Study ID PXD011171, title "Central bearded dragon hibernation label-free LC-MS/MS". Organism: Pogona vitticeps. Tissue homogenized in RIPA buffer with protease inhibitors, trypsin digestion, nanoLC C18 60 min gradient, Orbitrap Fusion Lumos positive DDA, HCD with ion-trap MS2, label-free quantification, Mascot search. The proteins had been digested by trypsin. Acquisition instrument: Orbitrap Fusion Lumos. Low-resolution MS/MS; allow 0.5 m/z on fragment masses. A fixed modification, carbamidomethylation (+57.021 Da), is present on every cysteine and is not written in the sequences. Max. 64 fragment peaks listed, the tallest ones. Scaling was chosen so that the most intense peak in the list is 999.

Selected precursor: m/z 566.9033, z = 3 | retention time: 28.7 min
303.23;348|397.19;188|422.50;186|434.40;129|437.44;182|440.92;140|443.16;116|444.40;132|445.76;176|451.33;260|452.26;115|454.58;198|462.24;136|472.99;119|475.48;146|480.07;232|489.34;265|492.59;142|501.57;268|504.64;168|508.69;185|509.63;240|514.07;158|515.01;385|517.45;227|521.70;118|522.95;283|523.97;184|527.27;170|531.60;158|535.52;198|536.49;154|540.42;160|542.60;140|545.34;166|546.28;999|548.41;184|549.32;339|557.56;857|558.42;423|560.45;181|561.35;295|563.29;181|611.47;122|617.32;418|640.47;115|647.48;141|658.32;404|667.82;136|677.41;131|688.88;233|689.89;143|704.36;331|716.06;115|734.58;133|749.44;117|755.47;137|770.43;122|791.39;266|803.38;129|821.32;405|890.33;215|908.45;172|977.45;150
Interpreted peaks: 303.23 is y2; 546.28 is y5; 617.32 is y6; 704.36 is y7; 791.39 is y8; 734.58 is y14++; 658.32 is b7; 821.32 is b8; 908.45 is b9; 890.33 is b9-H2O; 489.34 is y4 or b10-H2O++
Top hit: SGSHSSDYSSSAGADQR - 99%
Mods: none; Chemical formula: C65H99N23O31; Monoisotopic mass: 1697.6877 Da; Precursor mass error: +0.2 ppm; Protein match: Ataxin-2 isoform X1 (ATXN2, A0ABM5F221); Residues: 405-421